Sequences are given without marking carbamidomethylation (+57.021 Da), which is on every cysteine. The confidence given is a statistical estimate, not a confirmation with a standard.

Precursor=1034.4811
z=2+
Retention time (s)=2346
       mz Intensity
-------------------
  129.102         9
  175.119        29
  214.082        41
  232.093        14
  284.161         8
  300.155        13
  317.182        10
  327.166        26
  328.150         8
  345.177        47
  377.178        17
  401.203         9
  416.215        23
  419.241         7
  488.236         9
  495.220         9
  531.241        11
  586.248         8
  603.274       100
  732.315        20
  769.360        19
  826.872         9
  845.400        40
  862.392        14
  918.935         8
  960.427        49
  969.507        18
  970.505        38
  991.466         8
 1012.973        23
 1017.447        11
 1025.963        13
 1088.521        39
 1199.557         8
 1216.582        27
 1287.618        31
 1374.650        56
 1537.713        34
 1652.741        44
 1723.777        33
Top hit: (+43.01)-STLADYSAQKDLEPESDR
Reliability: confident
Runners-up: none close
PTMs: carbamylation on the N-terminus | Elemental formula: C85H134N24O36 | Monoisotopic mass: 2066.9393 Da | Intensity explained: 84% | Backbone bonds with an ion: 14 of 17 | Protein match: Apoptotic chromatin condensation inducer in the nucleus (ACIN1, Q9UKV3) | Taxon: Homo sapiens | Measured neutral mass: 2066.948 Da | Residues the ladder does not order: S1-T2, P14-E15, S16-D17
What each peak is: 175.119 y(1); 214.082 b(2)-H2O; 232.093 b(2); 300.155 internal LAD; 317.182 a(3); 327.166 b(3)-H2O; 345.177 b(3); 377.178 y(3); 401.203 internal TLAD; 416.215 b(4); 531.241 b(5); 586.248 y(5)-NH3; 603.274 y(5); 732.315 y(6); 769.360 y(13)++; 826.872 y(14)++; 845.400 y(7); 862.392 y(15)++; 918.935 y(16)++; 960.427 y(8); 1025.963 parent-NH3++; 1088.521 y(9); 1199.557 y(10)-NH3; 1216.582 y(10); 1287.618 y(11); 1374.650 y(12); 1537.713 y(13); 1652.741 y(14); 1723.777 y(15)

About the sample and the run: Species of origin: Homo sapiens. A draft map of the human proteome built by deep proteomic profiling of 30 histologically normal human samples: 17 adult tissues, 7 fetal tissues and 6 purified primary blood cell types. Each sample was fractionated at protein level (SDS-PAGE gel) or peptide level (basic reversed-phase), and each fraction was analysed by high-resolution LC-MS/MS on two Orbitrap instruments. The proteins were cleaved with trypsin. Method used for fragmentation: HCD.